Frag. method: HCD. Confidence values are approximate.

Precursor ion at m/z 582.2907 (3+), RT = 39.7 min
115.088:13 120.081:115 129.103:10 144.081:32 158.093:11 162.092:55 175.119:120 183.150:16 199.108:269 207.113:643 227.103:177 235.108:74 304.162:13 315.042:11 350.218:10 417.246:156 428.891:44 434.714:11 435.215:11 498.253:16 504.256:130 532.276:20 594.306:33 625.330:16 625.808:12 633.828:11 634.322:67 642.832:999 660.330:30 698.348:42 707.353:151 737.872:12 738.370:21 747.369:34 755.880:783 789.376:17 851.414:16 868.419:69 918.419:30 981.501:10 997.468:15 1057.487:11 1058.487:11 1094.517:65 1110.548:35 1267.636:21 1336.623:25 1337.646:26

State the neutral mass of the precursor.
1743.850 Da = 3 × (m/z − 1.00728).

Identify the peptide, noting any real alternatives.
SFPEPLREEQDLER
Certainty: confident

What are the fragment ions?
y10++ = 642.832, y12++ = 755.880, a2+ = 207.113, int PE-CO = 199.108, int PE = 227.103, y3+ = 417.246, y11++ = 707.353, y12+++ = 504.256, y1+ = 175.119, imm F = 120.081, b2+ = 235.108, y10-NH3++ = 634.322, y11-H2O++ = 698.348, y12-NH3++ = 747.369, y9++ = 594.306, y5+ = 660.330, y7+ = 918.419, y10-NH3+ = 1267.636, y4+ = 532.276, y6+ = 789.376, int PLREE = 625.330, y2+ = 304.162, y8-NH3+ isotope = 1058.487, y8-NH3+ = 1057.487, y10-H2O++ = 633.828, y1-NH3+ = 158.093